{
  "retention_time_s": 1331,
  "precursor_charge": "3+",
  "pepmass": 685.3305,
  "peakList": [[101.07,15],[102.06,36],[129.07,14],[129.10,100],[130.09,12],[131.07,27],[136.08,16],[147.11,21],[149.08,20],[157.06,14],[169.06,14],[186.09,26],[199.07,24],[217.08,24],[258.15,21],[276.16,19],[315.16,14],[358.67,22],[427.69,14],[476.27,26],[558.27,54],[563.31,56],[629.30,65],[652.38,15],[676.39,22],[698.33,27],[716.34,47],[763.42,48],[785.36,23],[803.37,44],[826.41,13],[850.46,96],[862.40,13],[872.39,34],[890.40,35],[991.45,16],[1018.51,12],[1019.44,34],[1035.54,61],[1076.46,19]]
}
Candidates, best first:
* RANSEASSSEGQSSLSSLEK (0.99)
Modified residues: none | Share of listed intensity explained: 88% | Cleavages seen: 14 of 19 | From protein: Transcription factor Gibbin (AHDC1, Q5TGY3) | Observed mass: 2052.970 Da | Residues the ladder does not order: R1-E5, S17-L18
Identified fragments:
  101.07 immonium Q
  102.06 immonium E
  129.10 y1-H2O
  130.09 y1-NH3
  147.11 y1
  186.09 internal-AN
  199.07 internal-SE-H2O
  217.08 internal-SE
  258.15 y2-H2O
  276.16 y2
  315.16 b6(2+)
  358.67 b7(2+)
  476.27 y4
  558.27 b5
  563.31 y5
  629.30 b6
  676.39 y6
  698.33 b7-H2O
  716.34 b7
  763.42 y7
  785.36 b8-H2O
  803.37 b8
  850.46 y8
  862.40 a9
  872.39 b9-H2O
  890.40 b9
  991.45 a10
  1018.51 y10-NH3
  1019.44 b10
  1035.54 y10
  1076.46 b11

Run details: Organism: Homo sapiens. The study identifies chromatin-bound proteins interacting with ARID1A, BRG1 and estrogen receptor alpha in MCF7 breast cancer cells, and with estrogen receptor alpha in ER-positive patient-derived xenografts, using RIME (rapid immunoprecipitation mass spectrometry of endogenous proteins). IgG pull-downs serve as controls, and xenograft samples were quantified by TMT-multiplexed qPLEX-RIME. Experimental condition: treatment: BRG1 immunoprecipitation; extract: chromatin-bound proteins (RIME); method: Q Exactive HF, data-dependent MS2, label-free. Proteolysis: trypsin. Fragmentation | HCD.